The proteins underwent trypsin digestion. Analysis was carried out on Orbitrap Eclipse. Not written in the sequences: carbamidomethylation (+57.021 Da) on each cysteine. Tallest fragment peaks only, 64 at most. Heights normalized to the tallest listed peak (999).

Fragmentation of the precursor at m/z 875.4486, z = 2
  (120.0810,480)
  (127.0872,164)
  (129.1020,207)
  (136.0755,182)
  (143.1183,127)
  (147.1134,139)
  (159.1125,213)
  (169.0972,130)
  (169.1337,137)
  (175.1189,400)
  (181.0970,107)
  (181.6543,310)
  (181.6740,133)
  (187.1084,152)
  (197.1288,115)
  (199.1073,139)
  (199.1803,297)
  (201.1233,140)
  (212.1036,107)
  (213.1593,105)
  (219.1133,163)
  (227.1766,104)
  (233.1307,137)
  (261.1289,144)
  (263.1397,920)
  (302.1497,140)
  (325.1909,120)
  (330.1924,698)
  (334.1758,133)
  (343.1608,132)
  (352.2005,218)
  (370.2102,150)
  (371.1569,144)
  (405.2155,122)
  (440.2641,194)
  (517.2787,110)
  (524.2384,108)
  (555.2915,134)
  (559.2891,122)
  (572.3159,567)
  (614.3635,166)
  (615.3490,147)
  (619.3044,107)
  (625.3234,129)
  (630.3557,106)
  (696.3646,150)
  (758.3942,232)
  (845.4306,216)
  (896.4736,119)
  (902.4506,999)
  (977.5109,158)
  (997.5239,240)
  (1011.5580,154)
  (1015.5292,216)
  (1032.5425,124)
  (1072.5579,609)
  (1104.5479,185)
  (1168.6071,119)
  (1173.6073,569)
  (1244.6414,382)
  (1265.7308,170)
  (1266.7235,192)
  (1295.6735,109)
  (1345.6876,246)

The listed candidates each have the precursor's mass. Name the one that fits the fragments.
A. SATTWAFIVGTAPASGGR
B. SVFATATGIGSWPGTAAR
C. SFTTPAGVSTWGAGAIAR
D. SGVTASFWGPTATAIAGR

Candidate B, SVFATATGIGSWPGTAAR.

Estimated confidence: almost certain, 99%
Interpreted peaks: 175.1189 (y1) | 572.3159 (y6) | 758.3942 (y7) | 845.4306 (y8) | 902.4506 (y9) | 1015.5292 (y10) | 1072.5579 (y11) | 1173.6073 (y12) | 1244.6414 (y13) | 1345.6876 (y14) | 187.1084 (b2) | 334.1758 (b3) | 405.2155 (b4) | 555.2915 (y6-NH3) | 997.5239 (y10-H2O) | 169.0972 (b2-H2O) | 559.2891 (b6-H2O) | 159.1125 (a2) | 219.1133 (int FA) | 120.0810 (immonium F)